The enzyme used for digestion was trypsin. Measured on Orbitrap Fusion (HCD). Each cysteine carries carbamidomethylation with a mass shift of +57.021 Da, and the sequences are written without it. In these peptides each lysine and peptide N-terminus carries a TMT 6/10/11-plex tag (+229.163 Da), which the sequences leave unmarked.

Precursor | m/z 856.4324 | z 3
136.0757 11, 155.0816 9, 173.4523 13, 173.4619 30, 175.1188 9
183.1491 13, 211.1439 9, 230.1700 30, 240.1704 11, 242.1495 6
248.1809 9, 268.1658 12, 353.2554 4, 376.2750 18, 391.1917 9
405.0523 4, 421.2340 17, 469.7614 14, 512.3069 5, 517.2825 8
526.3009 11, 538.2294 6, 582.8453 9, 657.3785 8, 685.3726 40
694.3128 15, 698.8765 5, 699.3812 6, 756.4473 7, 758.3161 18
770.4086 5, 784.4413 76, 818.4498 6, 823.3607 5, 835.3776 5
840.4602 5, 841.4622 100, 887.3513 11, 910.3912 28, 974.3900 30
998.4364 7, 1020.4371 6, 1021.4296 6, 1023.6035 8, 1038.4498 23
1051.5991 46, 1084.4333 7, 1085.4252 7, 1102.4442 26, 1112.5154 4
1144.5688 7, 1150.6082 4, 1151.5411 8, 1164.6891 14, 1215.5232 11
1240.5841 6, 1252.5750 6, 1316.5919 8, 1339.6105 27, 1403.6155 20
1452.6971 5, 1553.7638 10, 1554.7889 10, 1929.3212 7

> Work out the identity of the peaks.
* 175.12 = y1
* 391.19 = y3
* 538.23 = y4
* 758.32 = y6
* 887.35 = y7
* 974.39 = y8
* 1102.44 = y9
* 1215.52 = y10
* 1316.59 = y11
* 1403.62 = y12
* 517.28 = b3
* 685.37 = b5
* 784.44 = b6
* 841.46 = b7
* 1051.60 = b9
* 1164.69 = b10
* 694.31 = y6-CH4SO
* 823.36 = y7-CH4SO
* 910.39 = y8-CH4SO
* 1038.45 = y9-CH4SO
* 1084.43 = y9-H2O
* 1085.43 = y9-NH3
* 1151.54 = y10-CH4SO
* 1252.58 = y11-CH4SO
* 1339.61 = y12-CH4SO
* 1452.70 = y13-CH4SO
* 657.38 = a5
* 756.45 = a6
* 1023.60 = a9
* 155.08 = internal GP
* 183.15 = internal PL-CO
* 211.14 = internal PL
* 242.15 = internal LQ
* 268.17 = internal PAV
* 512.31 = internal PLIST
* 136.08 = Y immonium
* 230.17 = intact tag

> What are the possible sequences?
TEGPAVGPLISTLQSEGYM[+15.9949]SER, almost certain, 99%

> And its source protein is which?
Golgi-associated RAB2 interactor protein 3 (GARIN3, Q8TC56), residues 390 to 411.

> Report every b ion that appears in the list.
b3, b5, b6, b7, b9 and b10.